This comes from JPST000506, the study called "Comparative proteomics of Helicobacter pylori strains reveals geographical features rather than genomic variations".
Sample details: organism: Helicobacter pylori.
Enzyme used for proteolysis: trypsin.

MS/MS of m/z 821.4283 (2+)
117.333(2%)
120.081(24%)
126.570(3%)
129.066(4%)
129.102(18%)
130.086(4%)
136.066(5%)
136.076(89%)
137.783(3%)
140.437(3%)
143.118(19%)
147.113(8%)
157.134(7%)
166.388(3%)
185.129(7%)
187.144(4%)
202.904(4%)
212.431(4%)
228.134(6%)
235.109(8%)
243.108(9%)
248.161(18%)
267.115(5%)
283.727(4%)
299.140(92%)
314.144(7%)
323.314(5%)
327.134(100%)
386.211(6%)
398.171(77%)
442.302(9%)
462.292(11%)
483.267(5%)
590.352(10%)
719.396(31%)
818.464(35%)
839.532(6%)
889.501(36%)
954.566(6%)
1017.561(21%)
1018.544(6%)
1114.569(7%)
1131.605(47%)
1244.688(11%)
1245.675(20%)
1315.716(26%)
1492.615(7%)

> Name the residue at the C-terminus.
Lysine (K)

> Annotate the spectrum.
129.102 -> y1-H2O; 130.086 -> y1-NH3; 136.076 -> imm Y; 147.113 -> y1; 157.134 -> internal-AI-CO; 185.129 -> internal-AI; 228.134 -> internal-IN; 235.109 -> internal-YA; 243.108 -> internal-NQ; 248.161 -> y2; 299.140 -> a2; 314.144 -> internal-NQA; 327.134 -> b2; 398.171 -> b3; 462.292 -> y4; 590.352 -> y5; 719.396 -> y6; 818.464 -> y7; 889.501 -> y8; 1017.561 -> y9; 1114.569 -> y10-NH3; 1131.605 -> y10; 1244.688 -> y11; 1315.716 -> y12

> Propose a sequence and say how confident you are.
YYAINQAVEQTLTK
Match probability: 0.99
Other possibilities: none found

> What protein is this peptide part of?
Lipoprotein (HPATCC43504_00154, A0AAD1DAB6, Helicobacter pylori), residues 161 to 174 (other genes whose proteins hold it: 29).